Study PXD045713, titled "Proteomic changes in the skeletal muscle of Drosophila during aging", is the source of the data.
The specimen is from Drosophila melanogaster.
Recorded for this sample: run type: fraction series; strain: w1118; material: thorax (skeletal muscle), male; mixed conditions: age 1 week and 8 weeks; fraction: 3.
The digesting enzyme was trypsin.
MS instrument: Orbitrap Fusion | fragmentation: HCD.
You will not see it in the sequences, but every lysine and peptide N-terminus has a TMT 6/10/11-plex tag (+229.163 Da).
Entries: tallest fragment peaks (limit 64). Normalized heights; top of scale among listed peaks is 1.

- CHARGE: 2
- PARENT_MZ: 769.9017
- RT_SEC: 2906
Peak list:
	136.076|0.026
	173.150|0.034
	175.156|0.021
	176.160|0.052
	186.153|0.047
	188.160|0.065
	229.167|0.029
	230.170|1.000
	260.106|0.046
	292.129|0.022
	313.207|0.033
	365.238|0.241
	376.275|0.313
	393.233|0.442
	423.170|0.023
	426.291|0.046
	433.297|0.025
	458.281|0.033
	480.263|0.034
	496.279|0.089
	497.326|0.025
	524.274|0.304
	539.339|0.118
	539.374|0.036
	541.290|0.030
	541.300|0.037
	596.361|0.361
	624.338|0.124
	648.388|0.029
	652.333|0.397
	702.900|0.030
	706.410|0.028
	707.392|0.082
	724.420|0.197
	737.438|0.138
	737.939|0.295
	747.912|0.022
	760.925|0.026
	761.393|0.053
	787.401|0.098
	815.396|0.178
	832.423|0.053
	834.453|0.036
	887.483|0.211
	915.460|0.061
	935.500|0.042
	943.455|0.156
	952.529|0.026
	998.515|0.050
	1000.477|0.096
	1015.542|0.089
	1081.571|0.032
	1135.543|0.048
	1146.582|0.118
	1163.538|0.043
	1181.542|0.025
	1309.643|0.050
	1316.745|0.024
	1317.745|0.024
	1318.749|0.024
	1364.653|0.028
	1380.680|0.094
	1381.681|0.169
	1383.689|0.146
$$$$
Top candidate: YMQYQGYK
Conf.: highly likely
Next best: nothing close
Elemental formula: C66[13C]8H109N13[15N]2O18S
Calculated monoisotopic mass: 1537.8005 Da
Cleavages seen: 7 of 7
Protein match: Ryanodine receptor (RyR, Q24498)
Position in protein: 3028-3035
Organism: Drosophila melanogaster
Measured neutral mass: 1537.789 Da
Residues the ladder does not order: none
Fragment matches:
- 376.275: y1
- 539.339: y2
- 596.361: y3
- 724.420: y4
- 887.483: y5
- 1015.542: y6
- 1146.582: y7
- 393.233: b1
- 524.274: b2
- 652.333: b3
- 815.396: b4
- 943.455: b5
- 1000.477: b6
- 1163.538: b7
- 706.410: y4-H2O
- 707.392: y4-NH3
- 998.515: y6-NH3
- 365.238: a1
- 496.279: a2
- 624.338: a3
- 787.401: a4
- 915.460: a5
- 1135.543: a7
- 761.393: prec-NH3²⁺
- 260.106: internal-MQ
- 292.129: internal-QY
- 423.170: internal-MQY
- 136.076: imm Y
- 230.170: intact tag